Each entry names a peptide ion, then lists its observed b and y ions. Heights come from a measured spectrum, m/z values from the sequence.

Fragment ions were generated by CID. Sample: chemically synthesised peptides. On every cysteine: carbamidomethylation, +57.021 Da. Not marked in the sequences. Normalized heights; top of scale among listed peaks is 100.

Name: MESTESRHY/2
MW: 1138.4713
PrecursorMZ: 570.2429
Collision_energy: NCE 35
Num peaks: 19
182.0812 3 y1
261.0904 33 b2
319.1401 11 y2
346.1616 1 y5^2+
348.1224 8 b3
396.6854 3 y6^2+
411.1765 1 b7^2+
440.2014 100 y7^2+
449.1701 1 b4
475.2412 8 y3
479.7060 62 b8^2+
504.7227 22 y8^2+
562.2732 51 y4
691.3158 27 y5
792.3635 24 y6
821.3458 22 b7
879.3955 81 y7
958.4047 11 b8
1008.4381 11 y8

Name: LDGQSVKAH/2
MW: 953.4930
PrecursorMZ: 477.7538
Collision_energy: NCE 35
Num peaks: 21
156.0768 46 y1
227.1139 7 y2
227.6423 1 y4^2+
229.1183 11 b2
286.1397 4 b3
335.1876 3 y6^2+
355.2088 28 y3
363.6983 100 y7^2+
364.7005 4 b7^2+
400.2191 4 b8^2+
414.1983 10 b4
421.2118 33 y8^2+
454.2773 25 y4
501.2303 3 b5
541.3093 42 y5
600.2988 6 b6
669.3679 7 y6
726.3893 18 y7
728.3937 3 b7
799.4308 35 b8
841.4163 3 y8

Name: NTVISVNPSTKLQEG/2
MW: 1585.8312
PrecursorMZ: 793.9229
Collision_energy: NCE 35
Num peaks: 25
315.1663 9 b3
333.1405 4 y3
428.2504 6 b4
515.2824 2 b5
571.3142 11 b11^2+
574.3195 3 y5
614.3508 18 b6
627.8563 21 b12^2+
636.8433 7 y12^2+
675.3672 3 y6
686.3776 3 y13^2+
691.8856 91 b13^2+
728.3937 9 b7
756.4069 100 b14^2+
762.3992 3 y7
859.4520 16 y8
912.4785 2 b9
973.4949 16 y9
1013.5262 3 b10
1072.5634 3 y10
1141.6212 8 b11
1159.5953 9 y11
1254.7052 30 b12
1272.6794 4 y12
1382.7638 17 b13

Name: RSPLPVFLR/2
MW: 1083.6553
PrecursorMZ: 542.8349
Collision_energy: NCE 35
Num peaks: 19
175.1190 11 y1
227.6423 6 b4^2+
244.1404 7 b2
276.1686 2 b5^2+
288.2030 2 y2
316.2000 2 y5^2+
399.2371 3 b7^2+
421.2683 2 y7^2+
435.2714 2 y3
454.2773 11 b4
455.7791 2 b8^2+
534.3398 100 y4
631.3926 18 y5
650.3984 22 b6
744.4767 2 y6
797.4669 21 b7
841.5294 46 y7
910.5509 28 b8
928.5615 39 y8

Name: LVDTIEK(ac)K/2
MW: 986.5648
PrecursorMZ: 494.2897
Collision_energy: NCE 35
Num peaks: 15
147.1128 1 y1
213.1598 22 b2
317.2183 8 y2
328.1867 8 b3
388.2134 2 y6^2+
429.2344 7 b4
437.7477 2 y7^2+
446.2609 18 y3
542.3184 8 b5
559.3450 8 y4
660.3926 11 y5
671.3610 3 b6
775.4196 100 y6
841.4666 5 b7
874.4880 4 y7

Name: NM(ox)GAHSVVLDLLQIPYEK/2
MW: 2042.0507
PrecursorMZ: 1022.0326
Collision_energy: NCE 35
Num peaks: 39
390.1442 10 b4
439.2187 5 y3
463.2317 5 b9^2+
520.7451 2 b10^2+
527.2031 9 b5
536.2715 100 y4
577.2872 5 b11^2+
614.2351 9 b6
616.3503 3 y10^2+
633.8292 3 b12^2+
649.3555 19 y5
697.8585 3 b13^2+
713.3035 12 b7
754.4005 5 b14^2+
777.4141 14 y6
812.3719 14 b8
827.4642 12 y14^2+
862.9827 5 y15^2+
884.4586 3 b16^2+
890.4982 19 y7
891.4935 19 y16^2+
925.4560 17 b9
948.9799 16 b17^2+
965.0112 16 y17^2+
1003.5823 66 y8
1040.4829 21 b10
1118.6093 21 y9
1153.5670 12 b11
1231.6932 26 y10
1266.6511 21 b12
1330.7617 40 y11
1394.7097 24 b13
1429.8301 17 y12
1507.7937 83 b14
1516.8622 17 y13
1653.9210 9 y14
1767.9098 2 b16
1781.9796 2 y16
1896.9524 2 b17

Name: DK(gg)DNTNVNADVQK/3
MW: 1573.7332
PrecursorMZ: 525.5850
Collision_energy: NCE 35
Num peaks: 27
275.1714 2 y2
337.6770 14 y6^2+
344.6485 3 b5^2+
358.1721 10 b2
374.2398 5 y3
387.2112 20 y7^2+
401.6699 13 b6^2+
444.2327 7 y8^2+
451.2041 48 b7^2+
473.1991 3 b3
489.2667 18 y4
494.7565 4 y9^2+
508.2256 29 b8^2+
543.7441 11 b9^2+
560.3038 39 y5
587.2420 3 b4
601.2576 8 b10^2+
609.2914 6 y11^2+
650.7918 6 b11^2+
674.3468 100 y6
688.2897 8 b5
714.8211 9 b12^2+
730.3604 2 y12^2+
773.4152 15 y7
802.3326 23 b6
887.4581 2 y8
901.4010 6 b7

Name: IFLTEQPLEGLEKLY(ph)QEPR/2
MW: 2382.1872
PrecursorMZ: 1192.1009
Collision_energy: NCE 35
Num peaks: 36
401.2143 3 y3
475.2915 2 b4
529.2729 8 y4
656.8185 3 y10^2+
732.3926 8 b6
749.9112 2 b13^2+
772.3026 36 y5
777.8818 6 y12^2+
806.4532 1 b14^2+
826.4082 24 y13^2+
829.4454 3 b7
885.3866 19 y6
890.4375 6 y14^2+
927.9681 2 b15^2+
942.5295 7 b8
954.9588 3 y15^2+
991.9974 4 b16^2+
1005.4826 24 y16^2+
1013.4816 44 y7
1056.5187 1 b17^2+
1062.0247 26 y17^2+
1071.5721 16 b9
1105.0450 2 b18^2+
1128.5935 19 b10
1241.6776 5 b11
1255.6083 7 y9
1312.6296 79 y10
1370.7202 6 b12
1441.6722 10 y11
1498.8152 4 b13
1554.7563 31 y12
1611.8993 18 b14
1651.8091 100 y13
1854.9290 6 b15
1908.9103 1 y15
1982.9874 3 b16

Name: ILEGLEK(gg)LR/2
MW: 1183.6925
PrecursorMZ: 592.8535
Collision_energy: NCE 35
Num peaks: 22
175.1190 9 y1
227.1754 41 b2
288.2030 21 y2
330.1954 2 y4^2+
356.2180 20 b3
386.7374 5 y5^2+
413.2395 19 b4
415.2481 10 y6^2+
449.2556 4 b7^2+
479.7694 89 y7^2+
505.7977 6 b8^2+
526.3235 31 b5
530.3409 44 y3
536.3115 100 y8^2+
655.3661 17 b6
659.3835 80 y4
772.4676 22 y5
829.4890 79 y6
897.5040 16 b7
958.5316 81 y7
1010.5881 23 b8
1071.6157 4 y8

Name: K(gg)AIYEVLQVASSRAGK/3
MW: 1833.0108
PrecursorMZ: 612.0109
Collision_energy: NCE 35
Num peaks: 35
216.1399 2 y4^2+
275.1714 1 y3
295.6685 1 b4^2+
303.1719 2 y6^2+
314.1823 7 b2
338.6905 2 y7^2+
388.2247 5 y8^2+
409.7240 2 b6^2+
427.2664 11 b3
431.2725 2 y4
466.2660 6 b7^2+
508.7960 7 y10^2+
518.3045 7 y5
530.2953 3 b8^2+
558.3302 6 y11^2+
579.8295 4 b9^2+
590.3297 3 b4
615.3481 1 b10^2+
622.8515 8 y12^2+
658.8641 4 b11^2+
676.3737 47 y7
704.3832 58 y13^2+
719.3723 7 b5
760.9252 100 y14^2+
775.4421 27 y8
780.4307 3 b13^2+
796.4437 30 y15^2+
815.9492 3 b14^2+
818.4407 24 b6
844.4600 4 b15^2+
903.5007 10 y9
931.5247 9 b7
1016.5847 2 y10
1059.5834 8 b8
1158.6517 1 b9